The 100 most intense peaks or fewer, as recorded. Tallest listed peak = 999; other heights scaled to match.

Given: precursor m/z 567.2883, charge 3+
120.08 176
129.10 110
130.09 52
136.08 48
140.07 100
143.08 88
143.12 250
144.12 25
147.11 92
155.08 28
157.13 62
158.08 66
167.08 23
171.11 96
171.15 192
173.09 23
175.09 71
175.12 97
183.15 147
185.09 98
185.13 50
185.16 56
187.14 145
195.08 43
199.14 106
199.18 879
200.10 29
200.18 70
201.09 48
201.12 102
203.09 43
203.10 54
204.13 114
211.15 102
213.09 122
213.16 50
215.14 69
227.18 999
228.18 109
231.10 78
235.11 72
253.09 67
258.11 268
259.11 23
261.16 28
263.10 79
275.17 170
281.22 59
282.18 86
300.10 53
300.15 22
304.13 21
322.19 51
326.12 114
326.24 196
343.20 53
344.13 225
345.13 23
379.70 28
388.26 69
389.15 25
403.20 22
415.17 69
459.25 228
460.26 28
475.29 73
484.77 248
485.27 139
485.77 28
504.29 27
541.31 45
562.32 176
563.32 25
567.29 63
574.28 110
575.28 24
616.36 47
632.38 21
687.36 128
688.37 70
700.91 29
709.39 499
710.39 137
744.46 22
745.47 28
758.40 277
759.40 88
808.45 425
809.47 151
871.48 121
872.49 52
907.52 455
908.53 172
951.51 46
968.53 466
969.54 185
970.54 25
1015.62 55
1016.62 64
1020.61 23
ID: ETMAADLPLAIDHFR - 99%
Mods: none
Monoisotopic mass: 1698.8399 Da
Error: +1.8 ppm
Bond coverage: 10 of 14
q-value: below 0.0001
Precursor neutral mass: 1698.843 Da
Order not fixed by the main ion series: E1-T2, M3-D6
Peaks accounted for: 120.08 imm. F, 175.12 y1, 203.10 a2, 213.09 b2-H2O, 231.10 b2, 258.11 int(AAD), 259.11 int(AAD) isotope, 282.18 int(PLA), 304.13 int(TMA), 322.19 y2, 344.13 b3-H2O, 345.13 b3-H2O isotope, 379.70 y6++, 389.15 int(MAAD), 415.17 b4-H2O, 459.25 y3, 460.26 y3 isotope, 484.77 y8++, 485.27 y8++ isotope, 485.77 y8++ 2nd isotope, 541.31 y9++, 567.29 parent+++, 574.28 y4, 575.28 y4 isotope, 687.36 y5, 688.37 y5 isotope, 758.40 y6, 759.40 y6 isotope, 871.48 y7, 872.49 y7 isotope, 951.51 y8-NH3, 968.53 y8, 969.54 y8 isotope, 970.54 y8 2nd isotope

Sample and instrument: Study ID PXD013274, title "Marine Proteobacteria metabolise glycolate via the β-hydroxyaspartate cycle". The biological source of the sample is Paracoccus denitrificans PD1222. Sample conditions: strain: PD1222; material: cells; time: mid-exponential phase; extract: SDS lysate, tryptic peptides (SP3). Cleaved with trypsin. Tandem mass spectra were obtained on Q Exactive.